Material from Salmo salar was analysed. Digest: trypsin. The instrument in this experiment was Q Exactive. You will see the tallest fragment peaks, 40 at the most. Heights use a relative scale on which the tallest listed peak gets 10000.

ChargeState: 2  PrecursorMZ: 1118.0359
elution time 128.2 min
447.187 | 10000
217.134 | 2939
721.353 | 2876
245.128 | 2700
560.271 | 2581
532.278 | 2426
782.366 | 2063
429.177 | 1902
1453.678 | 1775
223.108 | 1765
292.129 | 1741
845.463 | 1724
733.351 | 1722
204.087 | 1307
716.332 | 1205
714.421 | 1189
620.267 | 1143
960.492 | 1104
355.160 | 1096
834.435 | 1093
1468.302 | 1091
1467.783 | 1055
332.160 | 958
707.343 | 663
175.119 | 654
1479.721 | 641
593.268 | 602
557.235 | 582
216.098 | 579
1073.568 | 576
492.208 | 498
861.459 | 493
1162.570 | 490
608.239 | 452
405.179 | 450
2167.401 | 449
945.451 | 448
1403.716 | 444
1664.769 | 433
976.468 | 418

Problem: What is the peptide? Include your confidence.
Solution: NTFEQLKN(deam)SVYQPFSDIFG - very likely

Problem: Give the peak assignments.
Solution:
ion	m/z
b2	216.10
y2	223.11
internal-PFS	332.16
internal-FEQ	405.18
internal-PFSD	447.19
b4	492.21
internal-PFSDI	560.27
b5	620.27
internal-PFSDIF	707.34
b6-NH3	716.33
b6	733.35
y7	782.37
b8	976.47
b10	1162.57
b12	1453.68

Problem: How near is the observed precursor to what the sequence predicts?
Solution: Error in ppm: +1.8 (calculated m/z 1118.0339).

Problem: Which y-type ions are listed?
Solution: y2 and y7.